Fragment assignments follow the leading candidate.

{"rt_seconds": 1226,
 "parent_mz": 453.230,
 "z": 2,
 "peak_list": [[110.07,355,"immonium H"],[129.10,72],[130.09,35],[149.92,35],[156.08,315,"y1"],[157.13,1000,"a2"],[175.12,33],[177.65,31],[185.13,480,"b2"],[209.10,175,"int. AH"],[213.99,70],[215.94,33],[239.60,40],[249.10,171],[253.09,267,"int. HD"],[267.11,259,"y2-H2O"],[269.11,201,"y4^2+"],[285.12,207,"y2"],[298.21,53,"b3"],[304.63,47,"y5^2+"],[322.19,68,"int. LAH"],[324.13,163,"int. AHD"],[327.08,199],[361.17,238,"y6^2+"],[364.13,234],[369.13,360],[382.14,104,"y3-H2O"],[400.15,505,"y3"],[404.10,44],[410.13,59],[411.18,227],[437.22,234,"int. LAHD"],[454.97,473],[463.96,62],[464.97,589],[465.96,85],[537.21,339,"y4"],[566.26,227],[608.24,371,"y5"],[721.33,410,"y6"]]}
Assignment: AILAHDEH
Confidence: 99%
PTMs: none
Formula: C39H60N12O13
Theoretical neutral mass: 904.4403 Da
Share of listed intensity explained: 65%
Source protein: Uncharacterized protein KIAA2013 (KIAA2013, Q8IYS2)
Species: Homo sapiens
Neutral mass: 904.445 Da

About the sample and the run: The biological material was derived from Homo sapiens. Fragmentation method: HCD.